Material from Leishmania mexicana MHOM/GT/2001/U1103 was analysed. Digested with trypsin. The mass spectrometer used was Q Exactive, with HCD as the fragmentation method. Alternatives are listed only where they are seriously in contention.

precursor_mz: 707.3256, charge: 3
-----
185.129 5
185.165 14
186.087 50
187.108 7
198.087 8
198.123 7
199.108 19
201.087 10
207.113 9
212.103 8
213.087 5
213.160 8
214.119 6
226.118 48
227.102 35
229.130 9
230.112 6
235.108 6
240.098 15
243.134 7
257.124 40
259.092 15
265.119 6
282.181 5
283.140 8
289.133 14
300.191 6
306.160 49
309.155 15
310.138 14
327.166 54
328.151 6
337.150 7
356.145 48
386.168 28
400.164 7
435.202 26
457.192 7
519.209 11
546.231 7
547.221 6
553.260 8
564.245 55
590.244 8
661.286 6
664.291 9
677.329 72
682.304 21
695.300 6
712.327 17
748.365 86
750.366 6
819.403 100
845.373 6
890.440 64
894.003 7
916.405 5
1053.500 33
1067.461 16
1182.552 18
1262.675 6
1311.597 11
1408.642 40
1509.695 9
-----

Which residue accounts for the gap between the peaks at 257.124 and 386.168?
Gap: 129.044 | Match: glutamate (E) | Residue mass: 129.043

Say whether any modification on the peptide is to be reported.
No.

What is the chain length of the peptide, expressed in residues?
Residues: 19.

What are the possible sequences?
  NAAEPQTPEEYAAAIEEMR | 0.99

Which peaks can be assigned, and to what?
306.160  y2+ +MR
435.202  y3+ +E
564.245  y4+ +E
677.329  y5+ +I
748.365  y6+ +A
819.403  y7+ +A
890.440  y8+ +A
1053.500  y9+ +Y
1182.552  y10+ +E
1311.597  y11+ +E
1408.642  y12+ +P
1509.695  y13+ +T
186.087  b2+ +NA
257.124  b3+ +A
386.168  b4+ +E
712.327  b7+ +PQT
1067.461  b10+ +PEE
289.133  y2-NH3+
546.231  y4-H2O+
547.221  y4-NH3+
240.098  b3-NH3+
695.300  b7-NH3+
229.130  a3+
185.129  internal AI
198.123  internal PQ-CO
199.108  internal TP
201.087  internal AE
207.113  internal YA-CO
212.103  internal QT-H2O
214.119  internal AAA
226.118  internal PQ
227.102  internal EP
230.112  internal QT
235.108  internal YA
243.134  internal IE
259.092  internal EE
309.155  internal PQT-H2O
310.138  internal TPE-H2O
327.166  internal PQT
328.151  internal TPE
356.145  internal PEE
457.192  internal TPEE
519.209  internal PEEY
553.260  internal PQTPE
590.244  internal PEEYA
661.286  internal PEEYAA
682.304  internal PQTPEE

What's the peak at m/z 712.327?
Assignment for m/z 712.327: b7+, i.e. the first 7 residues (NAAEPQT), charge 1+.